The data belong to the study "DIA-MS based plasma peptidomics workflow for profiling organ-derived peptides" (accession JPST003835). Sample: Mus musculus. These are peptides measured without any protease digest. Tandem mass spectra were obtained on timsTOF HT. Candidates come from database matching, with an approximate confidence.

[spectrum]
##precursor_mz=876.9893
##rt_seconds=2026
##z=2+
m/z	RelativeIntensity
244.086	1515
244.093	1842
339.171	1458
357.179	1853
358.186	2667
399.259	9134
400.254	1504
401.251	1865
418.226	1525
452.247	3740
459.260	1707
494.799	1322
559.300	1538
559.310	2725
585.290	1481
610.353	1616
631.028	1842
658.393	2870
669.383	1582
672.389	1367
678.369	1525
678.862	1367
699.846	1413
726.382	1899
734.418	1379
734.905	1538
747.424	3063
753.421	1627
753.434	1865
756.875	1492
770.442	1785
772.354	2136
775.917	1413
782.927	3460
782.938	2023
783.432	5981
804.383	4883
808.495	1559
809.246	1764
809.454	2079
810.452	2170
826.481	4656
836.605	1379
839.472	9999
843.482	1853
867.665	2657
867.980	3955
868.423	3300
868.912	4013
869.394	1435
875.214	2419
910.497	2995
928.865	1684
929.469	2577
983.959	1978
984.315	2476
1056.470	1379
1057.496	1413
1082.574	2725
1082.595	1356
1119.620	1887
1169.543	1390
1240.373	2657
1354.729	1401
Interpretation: TASSVLLHTGQKMPLIG (99%)
Modified residues: none
Chemical formula: C77H133N21O23S
Error: +2.1 ppm
Matched intensity: 36%
Backbone bonds with an ion: 10 of 16
Residues the ladder does not order: T1-S3, S4-L6, G10-Q11, K12-M13
Fragment assignments: 399.259 y4, 658.393 y6, 843.482 y8, 747.424 y14^2+, 559.310 b6, 672.389 b7, 809.454 b8, 910.497 b9, 1354.729 b13, 726.382 b14^2+, 782.927 b15^2+, 839.472 b16^2+, 867.980 precursor-18^2+, 783.432 b15^2+ isotope, 810.452 b8 isotope